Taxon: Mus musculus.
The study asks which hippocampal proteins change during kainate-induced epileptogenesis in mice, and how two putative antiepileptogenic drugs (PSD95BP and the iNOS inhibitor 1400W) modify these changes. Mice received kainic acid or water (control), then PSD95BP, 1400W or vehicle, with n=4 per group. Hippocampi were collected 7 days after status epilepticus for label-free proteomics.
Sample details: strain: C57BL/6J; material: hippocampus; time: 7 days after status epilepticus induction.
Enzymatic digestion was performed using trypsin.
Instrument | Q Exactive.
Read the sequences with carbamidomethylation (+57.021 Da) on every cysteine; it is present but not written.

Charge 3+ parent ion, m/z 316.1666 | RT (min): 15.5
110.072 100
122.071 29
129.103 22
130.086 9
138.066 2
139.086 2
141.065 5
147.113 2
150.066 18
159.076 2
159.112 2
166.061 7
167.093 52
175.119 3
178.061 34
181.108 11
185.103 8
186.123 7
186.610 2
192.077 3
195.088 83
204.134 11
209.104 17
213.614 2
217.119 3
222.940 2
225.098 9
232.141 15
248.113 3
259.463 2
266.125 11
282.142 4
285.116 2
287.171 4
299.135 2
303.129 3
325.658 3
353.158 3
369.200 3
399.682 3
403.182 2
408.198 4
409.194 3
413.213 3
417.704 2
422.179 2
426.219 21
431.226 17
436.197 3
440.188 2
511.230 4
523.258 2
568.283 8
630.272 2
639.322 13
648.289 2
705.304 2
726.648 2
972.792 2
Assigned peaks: y1 (147.113), y3(2+) (167.093), y6 (705.304), y6(2+) (353.158), y1-H2O (129.103), y1-NH3 (130.086)
Proposed peptides:
- KLQEDADK (70%)
Observed mass: 945.478 Da